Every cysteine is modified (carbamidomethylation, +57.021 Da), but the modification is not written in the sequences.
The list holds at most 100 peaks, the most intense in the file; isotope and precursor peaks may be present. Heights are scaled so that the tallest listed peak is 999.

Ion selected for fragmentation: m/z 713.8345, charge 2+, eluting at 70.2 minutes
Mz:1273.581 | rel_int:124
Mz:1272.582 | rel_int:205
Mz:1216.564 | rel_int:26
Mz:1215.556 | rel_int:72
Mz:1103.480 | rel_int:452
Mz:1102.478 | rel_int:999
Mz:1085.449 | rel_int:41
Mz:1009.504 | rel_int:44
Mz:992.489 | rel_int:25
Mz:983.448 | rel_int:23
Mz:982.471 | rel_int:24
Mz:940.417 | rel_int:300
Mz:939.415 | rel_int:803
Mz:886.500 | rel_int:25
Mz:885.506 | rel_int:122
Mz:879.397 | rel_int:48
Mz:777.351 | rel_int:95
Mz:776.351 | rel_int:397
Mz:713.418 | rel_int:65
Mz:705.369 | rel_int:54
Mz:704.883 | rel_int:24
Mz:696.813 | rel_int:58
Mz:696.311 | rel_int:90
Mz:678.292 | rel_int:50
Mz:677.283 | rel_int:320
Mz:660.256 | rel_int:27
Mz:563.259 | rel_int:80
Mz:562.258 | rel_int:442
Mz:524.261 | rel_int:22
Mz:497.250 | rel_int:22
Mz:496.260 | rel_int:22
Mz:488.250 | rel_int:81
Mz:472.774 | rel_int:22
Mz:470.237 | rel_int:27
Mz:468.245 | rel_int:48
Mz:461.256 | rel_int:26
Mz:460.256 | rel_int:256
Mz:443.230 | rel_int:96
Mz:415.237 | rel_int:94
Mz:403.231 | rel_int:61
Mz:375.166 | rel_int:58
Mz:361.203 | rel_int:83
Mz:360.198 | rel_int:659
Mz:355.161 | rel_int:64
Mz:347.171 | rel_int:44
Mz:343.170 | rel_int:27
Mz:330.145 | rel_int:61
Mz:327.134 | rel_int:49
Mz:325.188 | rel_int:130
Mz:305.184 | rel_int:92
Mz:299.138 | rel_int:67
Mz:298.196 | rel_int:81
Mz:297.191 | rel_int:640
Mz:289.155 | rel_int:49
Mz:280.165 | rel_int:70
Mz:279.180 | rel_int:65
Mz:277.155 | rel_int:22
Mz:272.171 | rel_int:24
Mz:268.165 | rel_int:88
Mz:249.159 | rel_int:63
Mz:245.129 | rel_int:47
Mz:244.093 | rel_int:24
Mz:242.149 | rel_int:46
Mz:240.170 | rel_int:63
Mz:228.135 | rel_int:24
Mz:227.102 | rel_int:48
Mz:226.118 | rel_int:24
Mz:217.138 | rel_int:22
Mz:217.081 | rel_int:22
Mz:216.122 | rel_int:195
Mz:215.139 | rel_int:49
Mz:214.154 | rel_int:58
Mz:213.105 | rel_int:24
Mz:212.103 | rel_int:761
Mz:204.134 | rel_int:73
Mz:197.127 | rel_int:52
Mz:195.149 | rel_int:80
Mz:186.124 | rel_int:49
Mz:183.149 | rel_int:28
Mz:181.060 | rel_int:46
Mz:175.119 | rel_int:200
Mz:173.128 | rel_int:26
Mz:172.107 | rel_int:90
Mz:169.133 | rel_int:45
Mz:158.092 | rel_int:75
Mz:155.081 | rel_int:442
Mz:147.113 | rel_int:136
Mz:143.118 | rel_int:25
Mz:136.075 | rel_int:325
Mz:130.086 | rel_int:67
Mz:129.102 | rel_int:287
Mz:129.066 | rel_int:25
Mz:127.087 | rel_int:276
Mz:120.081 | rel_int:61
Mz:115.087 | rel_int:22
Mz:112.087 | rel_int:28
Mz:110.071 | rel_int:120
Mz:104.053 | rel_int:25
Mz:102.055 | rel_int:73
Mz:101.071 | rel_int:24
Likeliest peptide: GPGLYYVDSDGQR 99%
Mods: none; Matched intensity: 72%; Cleavages seen: 9 of 12; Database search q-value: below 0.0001; Organism: Mytilus edulis; Order not shown by the fragments: G1-P2, S9-D10, G11-Q12
Ion assignments: y1 175.119 | y3 360.198 | y5 562.258 | y6 677.283 | y7 776.351 | y8 939.415 | y9 1102.478 | y10 1215.556 | y11 1272.582 | b2 155.081 | b3 212.103 | b4 325.188 | b5 488.250 | y1-NH3 158.092 | y3-NH3 343.170 | y6-NH3 660.256 | y9-NH3 1085.449 | b5-H2O 470.237 | a2 127.087 | a4 297.191 | a5 460.256 | LY-CO internal 249.159 | PGL internal 268.165 | LY internal 277.155 | YY-CO internal 299.138 | YY internal 327.134 | immonium Q 101.071 | immonium R-NH3 112.087 | immonium Y 136.075 | b3 iso1 213.105 | a4 iso1 298.196 | y3 iso1 361.203 | a5 iso1 461.256 | y5 iso1 563.259 | y6 iso1 678.292 | y7 iso1 777.351 | y8 iso1 940.417 | y9 iso1 1103.480 | y10 iso1 1216.564 | y11 iso1 1273.581

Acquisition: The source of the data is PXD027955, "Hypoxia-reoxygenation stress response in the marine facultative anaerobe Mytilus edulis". In terms of species, the sample is from Mytilus edulis. Conditions of this sample: material: digestive gland mitochondria; extract: phosphoprotein enrichment; treatment: hypoxia-reoxygenation (10 min anoxia, 15 min reoxygenation). The digesting enzyme was trypsin. The spectra were recorded on Q Exactive.